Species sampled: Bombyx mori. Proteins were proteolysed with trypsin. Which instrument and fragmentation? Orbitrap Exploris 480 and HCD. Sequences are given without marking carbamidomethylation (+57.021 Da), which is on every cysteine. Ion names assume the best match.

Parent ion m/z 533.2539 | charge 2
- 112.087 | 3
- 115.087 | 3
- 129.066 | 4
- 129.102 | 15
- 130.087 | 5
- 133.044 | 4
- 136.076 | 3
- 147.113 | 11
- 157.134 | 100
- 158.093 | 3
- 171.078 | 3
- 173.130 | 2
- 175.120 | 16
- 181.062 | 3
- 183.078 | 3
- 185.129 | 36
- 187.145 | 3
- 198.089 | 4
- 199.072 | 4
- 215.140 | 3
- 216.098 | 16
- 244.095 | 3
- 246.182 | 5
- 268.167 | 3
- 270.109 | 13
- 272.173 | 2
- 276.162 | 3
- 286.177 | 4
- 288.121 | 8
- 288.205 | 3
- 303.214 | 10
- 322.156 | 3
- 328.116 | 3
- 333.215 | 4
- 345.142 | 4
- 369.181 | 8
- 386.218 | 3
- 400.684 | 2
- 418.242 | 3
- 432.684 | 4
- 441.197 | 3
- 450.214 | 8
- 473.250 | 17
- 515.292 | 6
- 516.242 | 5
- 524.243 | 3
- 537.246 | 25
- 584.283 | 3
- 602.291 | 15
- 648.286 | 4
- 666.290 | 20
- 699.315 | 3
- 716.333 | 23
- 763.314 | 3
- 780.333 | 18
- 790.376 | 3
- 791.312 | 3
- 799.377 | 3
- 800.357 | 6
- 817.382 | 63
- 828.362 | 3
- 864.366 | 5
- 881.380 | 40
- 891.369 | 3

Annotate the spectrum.
175.120 [y1], 322.156 [y2], 450.214 [y3], 537.246 [y4], 666.290 [y5], 780.333 [y6], 881.380 [y7], 441.197 [y7^2+], 185.129 [b2], 286.177 [b3], 158.093 [y1-NH3], 386.218 [y3-CH4SO], 473.250 [y4-CH4SO], 602.291 [y5-CH4SO], 648.286 [y5-H2O], 716.333 [y6-CH4SO], 817.382 [y7-CH4SO], 432.684 [y7-NH3^2+], 268.167 [b3-H2O], 157.134 [a2], 187.145 [int IT-CO], 198.089 [int TN-H2O], 215.140 [int IT], 216.098 [int TN], 244.095 [int NE], 345.142 [int TNE], 112.087 [immonium R-NH3]

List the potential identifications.
AITNESQM[Oxidation]R
Assignment confidence: 99%

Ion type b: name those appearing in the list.
b2 and b3.

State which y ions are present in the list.
y1, y2, y3, y4, y5, y6 and y7.

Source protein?
Mitochondrial enolase superfamily member 1 (A0A8R1WM62), residues 97 to 105.